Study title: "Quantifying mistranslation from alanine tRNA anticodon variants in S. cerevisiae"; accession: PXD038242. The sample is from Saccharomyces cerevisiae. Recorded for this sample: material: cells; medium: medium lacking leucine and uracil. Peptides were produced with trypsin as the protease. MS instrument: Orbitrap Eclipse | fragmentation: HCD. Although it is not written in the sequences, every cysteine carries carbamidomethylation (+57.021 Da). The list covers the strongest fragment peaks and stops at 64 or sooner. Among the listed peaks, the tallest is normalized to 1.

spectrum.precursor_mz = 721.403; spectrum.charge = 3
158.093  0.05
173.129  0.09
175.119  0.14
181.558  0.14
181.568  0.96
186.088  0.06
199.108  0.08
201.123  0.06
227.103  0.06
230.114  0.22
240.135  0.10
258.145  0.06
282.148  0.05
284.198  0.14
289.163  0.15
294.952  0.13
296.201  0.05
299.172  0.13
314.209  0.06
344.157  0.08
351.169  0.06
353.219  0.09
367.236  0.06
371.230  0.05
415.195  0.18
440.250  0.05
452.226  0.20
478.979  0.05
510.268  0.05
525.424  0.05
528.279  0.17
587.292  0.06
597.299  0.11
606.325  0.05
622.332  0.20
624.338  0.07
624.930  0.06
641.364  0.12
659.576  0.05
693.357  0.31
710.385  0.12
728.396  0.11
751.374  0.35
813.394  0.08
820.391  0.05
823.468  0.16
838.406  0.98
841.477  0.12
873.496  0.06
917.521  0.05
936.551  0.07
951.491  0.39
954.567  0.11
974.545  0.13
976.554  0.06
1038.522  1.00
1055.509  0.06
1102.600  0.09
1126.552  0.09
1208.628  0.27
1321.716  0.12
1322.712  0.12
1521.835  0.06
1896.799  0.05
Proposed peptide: TQNALISILK(ac)SLSEK(ac)YNR, highly likely
Modified residues: acetylation on K10 and acetylation on K15 | Formula: C95H160N26O31 | Bond coverage: 16 of 17 | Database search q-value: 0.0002 | Protein match: Nucleolar complex protein 14 (NOP14, Q99207) | Location: 451-468 | Measured neutral mass: 2161.187 Da
Explained peaks:
- 158.093: y1-17
- 173.129: IS-28 internal
- 175.119: y1
- 186.088: NA internal
- 201.123: IS internal
- 230.114: b2
- 240.135: K(ac)S-18 internal
- 258.145: K(ac)S internal
- 284.198: LK(ac) internal
- 289.163: y2
- 299.172: NAL internal
- 314.209: LIS internal
- 344.157: b3
- 353.219: LK(ac)S-18 internal
- 371.230: LK(ac)S internal
- 415.195: b4
- 452.226: y3
- 510.268: b5-18
- 528.279: b5
- 622.332: y4
- 624.338: b6-17
- 641.364: b6
- 710.385: b7-18
- 728.396: b7
- 751.374: y5
- 820.391: y6-18
- 823.468: b8-18
- 838.406: y6
- 841.477: b8
- 936.551: b9-18
- 951.491: y7
- 954.567: b9
- 1038.522: y8
- 1208.628: y9
- 1321.716: y10
- 1322.712: y10 isotope
- 1521.835: y12